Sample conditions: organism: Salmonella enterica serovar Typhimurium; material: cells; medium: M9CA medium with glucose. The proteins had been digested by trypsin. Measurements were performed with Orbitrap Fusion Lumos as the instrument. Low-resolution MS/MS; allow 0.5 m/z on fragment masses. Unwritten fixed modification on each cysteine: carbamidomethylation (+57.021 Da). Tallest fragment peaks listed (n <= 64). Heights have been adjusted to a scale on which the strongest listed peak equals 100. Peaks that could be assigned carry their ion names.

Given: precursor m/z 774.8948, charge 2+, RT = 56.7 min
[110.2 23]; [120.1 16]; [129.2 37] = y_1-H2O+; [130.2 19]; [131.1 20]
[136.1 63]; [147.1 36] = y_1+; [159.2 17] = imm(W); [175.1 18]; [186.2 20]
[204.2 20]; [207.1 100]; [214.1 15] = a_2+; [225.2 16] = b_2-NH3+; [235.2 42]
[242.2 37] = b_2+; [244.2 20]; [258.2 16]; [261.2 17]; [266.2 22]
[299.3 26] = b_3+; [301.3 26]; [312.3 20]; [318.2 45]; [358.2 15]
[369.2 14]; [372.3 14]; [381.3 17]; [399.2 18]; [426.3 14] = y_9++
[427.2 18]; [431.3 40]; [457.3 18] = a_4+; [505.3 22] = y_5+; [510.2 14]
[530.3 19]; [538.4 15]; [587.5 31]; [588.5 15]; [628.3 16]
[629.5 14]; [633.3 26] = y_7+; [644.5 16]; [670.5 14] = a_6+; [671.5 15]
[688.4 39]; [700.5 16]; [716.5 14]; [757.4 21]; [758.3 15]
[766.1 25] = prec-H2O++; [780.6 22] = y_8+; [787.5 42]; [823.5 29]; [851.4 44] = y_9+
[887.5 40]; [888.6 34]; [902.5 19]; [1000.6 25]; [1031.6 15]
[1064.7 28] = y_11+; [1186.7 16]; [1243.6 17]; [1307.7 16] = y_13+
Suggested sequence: IQGWNVAM(ox)GASGTIK (prob. 99%)
PTMs: oxidation on M8
Mass error: -1.0 ppm
Intensity explained: 27%
Bonds covered: 8 of 14
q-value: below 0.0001